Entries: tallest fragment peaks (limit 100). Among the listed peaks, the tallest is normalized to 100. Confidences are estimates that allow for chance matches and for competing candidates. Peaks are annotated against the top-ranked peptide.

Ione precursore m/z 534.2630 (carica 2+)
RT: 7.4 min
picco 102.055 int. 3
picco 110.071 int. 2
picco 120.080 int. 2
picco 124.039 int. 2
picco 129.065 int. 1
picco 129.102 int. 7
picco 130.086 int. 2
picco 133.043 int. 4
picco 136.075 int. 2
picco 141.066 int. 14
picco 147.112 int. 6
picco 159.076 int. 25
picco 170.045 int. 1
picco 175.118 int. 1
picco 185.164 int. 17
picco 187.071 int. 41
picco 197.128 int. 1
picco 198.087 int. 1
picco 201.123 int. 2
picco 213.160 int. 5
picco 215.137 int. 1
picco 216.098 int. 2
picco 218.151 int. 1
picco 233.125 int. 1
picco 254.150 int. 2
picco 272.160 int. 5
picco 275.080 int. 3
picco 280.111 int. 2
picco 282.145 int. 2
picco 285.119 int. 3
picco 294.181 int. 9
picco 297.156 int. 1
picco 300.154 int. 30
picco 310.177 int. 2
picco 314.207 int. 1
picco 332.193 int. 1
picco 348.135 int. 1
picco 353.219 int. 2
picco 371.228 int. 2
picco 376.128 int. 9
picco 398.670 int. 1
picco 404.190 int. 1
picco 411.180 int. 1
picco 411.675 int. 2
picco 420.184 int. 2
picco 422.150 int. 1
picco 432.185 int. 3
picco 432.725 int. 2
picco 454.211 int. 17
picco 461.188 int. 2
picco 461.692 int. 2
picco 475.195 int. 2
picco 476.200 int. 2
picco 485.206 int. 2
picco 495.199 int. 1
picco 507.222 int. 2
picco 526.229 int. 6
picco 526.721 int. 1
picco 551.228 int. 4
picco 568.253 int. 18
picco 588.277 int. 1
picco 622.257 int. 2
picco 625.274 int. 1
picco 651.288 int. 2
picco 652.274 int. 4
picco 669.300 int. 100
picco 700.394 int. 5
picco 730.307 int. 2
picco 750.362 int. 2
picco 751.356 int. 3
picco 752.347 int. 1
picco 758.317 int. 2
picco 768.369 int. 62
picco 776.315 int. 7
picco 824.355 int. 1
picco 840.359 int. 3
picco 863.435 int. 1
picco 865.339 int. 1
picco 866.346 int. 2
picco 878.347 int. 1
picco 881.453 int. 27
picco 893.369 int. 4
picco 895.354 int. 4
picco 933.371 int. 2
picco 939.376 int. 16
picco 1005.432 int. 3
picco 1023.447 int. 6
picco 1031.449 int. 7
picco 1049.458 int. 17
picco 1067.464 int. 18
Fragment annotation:
* 147.112 = y1
* 294.181 = y2
* 454.211 = y3
* 568.253 = y4
* 669.300 = y5
* 768.369 = y6
* 881.453 = y7
* 187.071 = b2
* 300.154 = b3
* 129.102 = y1-H2O
* 130.086 = y1-NH3
* 551.228 = y4-NH3
* 651.288 = y5-H2O
* 652.274 = y5-NH3
* 750.362 = y6-H2O
* 863.435 = y7-H2O
* 282.145 = b3-H2O
* 159.076 = a2
* 272.160 = a3
* 185.164 = int LV-CO
* 198.087 = int TN-H2O
* 201.123 = int VT
* 213.160 = int LV
* 216.098 = int TN
* 275.080 = int NC[Carbamidomethyl]
* 314.207 = int LVT
* 376.128 = int TNC[Carbamidomethyl]
* 422.150 = int NC[Carbamidomethyl]F
* 475.195 = int VTNC[Carbamidomethyl]
* 102.055 = Imm-E
* 120.080 = Imm-F
* 133.043 = Imm-C(cam)
Proposed sequence: GELVTNC[Carbamidomethyl]FK [confident]
PTMs: carbamidomethylation on C7
Theoretical neutral mass: 1066.5117 Da
Matched intensity: 69%
Precursor neutral mass: 1066.511 Da
Residues the ladder does not order: G1-E2

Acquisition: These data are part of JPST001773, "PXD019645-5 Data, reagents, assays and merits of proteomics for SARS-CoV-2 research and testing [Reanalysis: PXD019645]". Proteins were subjected to digestion with trypsin. Analysis was carried out on Orbitrap Fusion Lumos.